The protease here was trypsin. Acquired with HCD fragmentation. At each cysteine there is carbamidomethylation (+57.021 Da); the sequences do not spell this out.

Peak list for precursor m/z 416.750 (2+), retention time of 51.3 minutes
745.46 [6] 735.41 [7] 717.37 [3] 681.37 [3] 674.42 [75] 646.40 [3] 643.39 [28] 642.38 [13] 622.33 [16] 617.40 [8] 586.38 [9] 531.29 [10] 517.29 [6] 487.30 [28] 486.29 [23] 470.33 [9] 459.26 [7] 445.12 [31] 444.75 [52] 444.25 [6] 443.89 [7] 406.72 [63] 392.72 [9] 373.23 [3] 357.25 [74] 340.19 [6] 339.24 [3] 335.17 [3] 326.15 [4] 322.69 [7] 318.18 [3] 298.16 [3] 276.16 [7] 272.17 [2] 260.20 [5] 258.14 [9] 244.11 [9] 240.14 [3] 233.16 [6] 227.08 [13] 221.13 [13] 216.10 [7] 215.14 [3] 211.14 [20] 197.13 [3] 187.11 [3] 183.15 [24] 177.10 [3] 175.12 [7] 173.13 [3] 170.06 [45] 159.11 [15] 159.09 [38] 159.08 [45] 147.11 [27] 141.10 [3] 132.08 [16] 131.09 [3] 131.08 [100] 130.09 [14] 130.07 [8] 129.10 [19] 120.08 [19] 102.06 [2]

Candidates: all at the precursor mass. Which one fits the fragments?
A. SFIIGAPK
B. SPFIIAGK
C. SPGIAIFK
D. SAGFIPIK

Pick D, SAGFIPIK.

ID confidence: 0.99
Fragment matches: 120.08 F immonium, 129.10 y1-H2O, 130.09 y1-NH3, 131.08 a2, 131.09 y1-NH3 13C, 147.11 y1, 159.08 b2, 216.10 b3, 260.20 y2, 318.18 int(GFI), 339.24 y3-H2O, 357.25 y3, 373.23 y7++, 470.33 y4, 617.40 y5, 674.42 y6, 745.46 y7